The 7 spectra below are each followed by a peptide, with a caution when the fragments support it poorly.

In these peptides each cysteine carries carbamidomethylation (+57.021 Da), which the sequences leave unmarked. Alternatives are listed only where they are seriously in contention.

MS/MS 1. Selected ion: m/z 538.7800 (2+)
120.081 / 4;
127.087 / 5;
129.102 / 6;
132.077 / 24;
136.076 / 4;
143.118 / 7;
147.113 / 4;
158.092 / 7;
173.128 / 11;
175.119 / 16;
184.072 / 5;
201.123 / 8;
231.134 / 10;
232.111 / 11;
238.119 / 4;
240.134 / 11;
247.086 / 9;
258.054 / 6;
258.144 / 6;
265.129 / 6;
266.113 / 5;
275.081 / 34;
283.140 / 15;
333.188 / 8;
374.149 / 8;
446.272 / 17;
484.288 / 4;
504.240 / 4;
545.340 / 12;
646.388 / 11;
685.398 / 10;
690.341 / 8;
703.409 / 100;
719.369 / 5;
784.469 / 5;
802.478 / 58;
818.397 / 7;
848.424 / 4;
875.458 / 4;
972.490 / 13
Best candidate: NCVGTVLASR
Est. probability: 99%
Monoisotopic mass: 1075.5444 Da | From protein: DAZ-associated protein 1 (DAZAP1, Q96EP5) | Order not fixed by the main ion series: N1-C2, A8-S9
Fragment annotation: {"703.41": "y7", "802.48": "y8", "275.08": "b2", "446.27": "y4", "175.12": "y1", "545.34": "y5", "646.39": "y6", "240.13": "internal VGT-H2O", "173.13": "internal TV-CO", "685.40": "y7-H2O", "247.09": "a2", "333.19": "y3", "201.12": "internal TV", "374.15": "b3", "158.09": "y1-NH3", "258.05": "b2-NH3", "258.14": "internal VGT", "784.47": "y8-H2O"}

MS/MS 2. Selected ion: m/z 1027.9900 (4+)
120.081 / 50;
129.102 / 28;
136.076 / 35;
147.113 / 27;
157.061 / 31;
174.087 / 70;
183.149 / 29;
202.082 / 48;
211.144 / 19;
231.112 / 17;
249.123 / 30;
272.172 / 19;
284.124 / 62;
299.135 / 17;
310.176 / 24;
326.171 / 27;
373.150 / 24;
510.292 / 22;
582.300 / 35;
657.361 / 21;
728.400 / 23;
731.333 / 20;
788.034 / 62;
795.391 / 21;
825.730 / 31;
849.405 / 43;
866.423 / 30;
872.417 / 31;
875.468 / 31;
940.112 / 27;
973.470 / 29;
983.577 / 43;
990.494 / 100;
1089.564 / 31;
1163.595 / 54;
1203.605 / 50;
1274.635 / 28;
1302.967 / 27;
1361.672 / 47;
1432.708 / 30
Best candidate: NSPLDEEN[+0.9840]LTQENQDRGTHVDLGLASANVDFAFSLYK
Est. probability: 25%
Other contenders: NSPLDEENLTQEN[+0.9840]QDRGTHVDLGLASANVDFAFSLYK [25%]; NSPLDEENLTQ[+0.9840]ENQDRGTHVDLGLASANVDFAFSLYK [15%]; NSPLDEENLTQENQ[+0.9840]DRGTHVDLGLASANVDFAFSLYK [15%]
From protein: Alpha-1-antichymotrypsin (SERPINA3, P01011)
Fragment annotation (best match): {"990.49": "y8", "174.09": "a2", "120.08": "Imm-F", "1203.61": "y10", "202.08": "b2", "1361.67": "y12", "136.08": "Imm-Y", "875.47": "y7", "1089.56": "y9", "1432.71": "y13", "973.47": "y8-NH3", "183.15": "internal PL-CO", "1274.64": "y11", "129.10": "y1-H2O", "147.11": "y1", "326.17": "internal PLD", "310.18": "y2", "728.40": "y6", "510.29": "y4", "657.36": "y5", "211.14": "internal PL", "299.14": "b3"}

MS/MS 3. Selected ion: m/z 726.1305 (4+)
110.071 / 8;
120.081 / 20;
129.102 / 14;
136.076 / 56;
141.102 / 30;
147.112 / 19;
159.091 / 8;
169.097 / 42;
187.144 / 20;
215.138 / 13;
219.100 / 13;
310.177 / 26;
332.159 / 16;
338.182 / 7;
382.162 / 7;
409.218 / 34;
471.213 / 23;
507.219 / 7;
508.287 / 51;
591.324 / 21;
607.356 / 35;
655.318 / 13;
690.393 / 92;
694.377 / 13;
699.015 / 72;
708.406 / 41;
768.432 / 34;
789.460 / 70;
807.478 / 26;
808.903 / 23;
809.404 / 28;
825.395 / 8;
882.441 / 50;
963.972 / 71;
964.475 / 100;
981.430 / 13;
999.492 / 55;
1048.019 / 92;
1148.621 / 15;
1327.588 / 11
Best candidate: VTHAVVTVPAYFNDAQRQATKDAGTIAG
Est. probability: 90%
Monoisotopic mass: 2900.4781 Da | From protein: Endoplasmic reticulum chaperone BiP (HSPA5, P11021) | Order not fixed by the main ion series: V1-H3, N13-D14, A15-G28
Fragment annotation: {"964.48": "y18++ isotope", "690.39": "b7-H2O", "1048.02": "y20++", "699.02": "y20+++", "963.97": "y18++", "789.46": "b8-H2O", "136.08": "Imm-Y", "999.49": "y19++", "508.29": "b5", "882.44": "y17++", "169.10": "internal PA", "708.41": "b7", "607.36": "b6", "409.22": "b4", "141.10": "internal PA-CO", "809.40": "y16++ isotope", "807.48": "b8", "808.90": "y16++", "120.08": "Imm-F", "187.14": "internal TI-CO", "332.16": "internal PAY", "215.14": "internal TI", "694.38": "y14++", "110.07": "Imm-H", "338.18": "b3"}

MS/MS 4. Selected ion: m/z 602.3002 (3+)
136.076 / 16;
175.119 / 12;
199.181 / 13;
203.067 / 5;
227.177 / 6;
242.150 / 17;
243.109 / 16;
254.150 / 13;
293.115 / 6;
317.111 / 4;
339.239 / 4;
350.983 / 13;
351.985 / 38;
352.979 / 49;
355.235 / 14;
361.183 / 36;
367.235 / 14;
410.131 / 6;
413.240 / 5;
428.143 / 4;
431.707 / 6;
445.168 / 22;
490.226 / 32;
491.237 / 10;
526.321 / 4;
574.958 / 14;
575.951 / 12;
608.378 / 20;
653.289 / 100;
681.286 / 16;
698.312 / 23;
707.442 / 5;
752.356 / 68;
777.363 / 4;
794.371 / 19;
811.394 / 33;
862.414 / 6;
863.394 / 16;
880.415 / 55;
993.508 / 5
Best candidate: SDNQPGVLIQVYEGER isolated at M+1
Est. probability: 90%
Monoisotopic mass: 1802.8799 Da | Order not fixed by the main ion series: S1-D2, P5-V7, G14-E15
Fragment annotation: {"653.29": "y5", "752.36": "y6", "880.42": "y7", "361.18": "y3", "811.39": "b8", "490.23": "y4", "698.31": "b7", "445.17": "b4", "608.38": "internal PGVLIQ", "794.37": "b8-NH3", "242.15": "internal IQ", "136.08": "Imm-Y", "863.39": "y7-NH3", "681.29": "b7-NH3", "243.11": "internal NQ", "367.24": "internal PGVL", "355.24": "internal LIQ", "199.18": "internal LI-CO", "254.15": "internal PGV", "175.12": "y1", "862.41": "y7-H2O", "431.71": "y7-H2O++", "293.12": "internal YE", "227.18": "internal LI", "993.51": "y8", "203.07": "b2", "428.14": "b4-NH3", "317.11": "b3"}

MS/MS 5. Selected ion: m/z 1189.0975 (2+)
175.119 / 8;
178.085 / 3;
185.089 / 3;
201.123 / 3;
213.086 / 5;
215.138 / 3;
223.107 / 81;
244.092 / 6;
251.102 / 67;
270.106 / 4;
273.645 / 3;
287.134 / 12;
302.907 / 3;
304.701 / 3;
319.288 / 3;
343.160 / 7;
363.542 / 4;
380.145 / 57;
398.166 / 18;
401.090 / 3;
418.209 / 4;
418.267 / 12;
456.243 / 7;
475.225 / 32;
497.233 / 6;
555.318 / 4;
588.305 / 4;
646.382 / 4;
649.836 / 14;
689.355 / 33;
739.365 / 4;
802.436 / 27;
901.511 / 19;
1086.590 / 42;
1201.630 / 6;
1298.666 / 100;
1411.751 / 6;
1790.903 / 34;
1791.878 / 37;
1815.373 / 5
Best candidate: [+42.0106]-SSLEKSYELPDGQVITIGNER
Est. probability: 98%
Monoisotopic mass: 2376.1809 Da | Order not fixed by the main ion series: S1-K5, S6-E8, G12-Q13, N19-E20
Fragment annotation: {"1298.67": "y12", "223.11": "internal SY-CO", "251.10": "internal SY", "380.15": "internal SYE", "1086.59": "y10", "1790.90": "y16", "689.36": "y6", "475.23": "y4", "802.44": "y7", "901.51": "y8", "398.17": "internal PDGQ", "649.84": "y12++", "287.13": "y2-NH3", "175.12": "y1", "1201.63": "y11", "1411.75": "y13", "244.09": "internal NE", "497.23": "internal PDGQV", "213.09": "internal PD", "588.31": "y5", "418.21": "y3", "270.11": "internal PDG", "215.14": "internal IT", "201.12": "internal SL"}

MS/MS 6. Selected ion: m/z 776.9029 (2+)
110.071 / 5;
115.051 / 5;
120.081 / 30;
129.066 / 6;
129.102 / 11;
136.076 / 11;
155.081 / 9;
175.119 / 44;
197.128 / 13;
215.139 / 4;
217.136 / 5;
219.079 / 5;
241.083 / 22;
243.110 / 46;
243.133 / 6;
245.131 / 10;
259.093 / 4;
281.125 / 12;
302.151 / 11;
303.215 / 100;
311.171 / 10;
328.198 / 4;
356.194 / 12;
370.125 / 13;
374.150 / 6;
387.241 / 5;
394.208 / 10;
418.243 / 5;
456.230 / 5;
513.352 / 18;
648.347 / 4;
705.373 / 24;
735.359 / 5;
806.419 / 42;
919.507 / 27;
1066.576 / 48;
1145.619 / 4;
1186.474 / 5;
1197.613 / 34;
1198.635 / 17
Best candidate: GGQIMFLTGMVDKR
Est. probability: 99%
Monoisotopic mass: 1551.7902 Da | From protein: Eukaryotic peptide chain release factor GTP-binding subunit ERF3B (GSPT2, Q8IYD1) | Order not fixed by the main ion series: M10-V11
Fragment annotation: {"303.22": "y2", "1066.58": "y9", "243.11": "b3", "175.12": "y1", "806.42": "y7", "1197.61": "y10", "120.08": "Imm-F", "919.51": "y8", "705.37": "y6", "197.13": "internal LT-H2O", "356.19": "b4", "245.13": "internal IM", "115.05": "b2", "217.14": "internal IM-CO", "418.24": "y3", "648.35": "y5", "215.14": "internal LT", "328.20": "a4"}

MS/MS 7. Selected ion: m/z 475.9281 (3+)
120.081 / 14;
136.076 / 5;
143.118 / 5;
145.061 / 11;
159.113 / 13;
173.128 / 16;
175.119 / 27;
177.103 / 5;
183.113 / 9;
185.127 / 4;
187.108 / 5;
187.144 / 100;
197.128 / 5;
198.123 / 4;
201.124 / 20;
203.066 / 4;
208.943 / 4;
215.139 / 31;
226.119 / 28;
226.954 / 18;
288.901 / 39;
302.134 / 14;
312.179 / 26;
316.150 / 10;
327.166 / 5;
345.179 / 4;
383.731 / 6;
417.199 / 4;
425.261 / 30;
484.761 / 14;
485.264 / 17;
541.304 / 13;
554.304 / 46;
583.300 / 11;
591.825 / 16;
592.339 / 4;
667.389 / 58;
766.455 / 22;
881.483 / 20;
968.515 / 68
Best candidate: GSVTISDVLEIHR
Est. probability: 99%
Monoisotopic mass: 1424.7623 Da | From protein: Protein adenylyltransferase FICD (FICD, Q9BVA6) | Order not fixed by the main ion series: G1-S2
Fragment annotation: {"187.14": "internal TI-CO", "968.52": "y8", "667.39": "y5", "554.30": "y4", "215.14": "internal TI", "425.26": "y3", "226.12": "b3-H2O", "175.12": "y1", "312.18": "y2", "766.46": "y6", "881.48": "y7", "201.12": "internal VT", "485.26": "y8++ isotope", "591.83": "y10++", "173.13": "internal VT-CO", "484.76": "y8++", "302.13": "internal SDV", "541.30": "y9++", "159.11": "internal SV-CO", "145.06": "b2", "316.15": "internal ISD", "183.11": "internal VT-H2O", "383.73": "y6++", "197.13": "internal TI-H2O", "327.17": "b4-H2O", "187.11": "internal SV", "417.20": "internal TISD", "345.18": "b4", "203.07": "internal SD"}

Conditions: The analysed material came from Homo sapiens. Spectra were acquired by HCD fragmentation.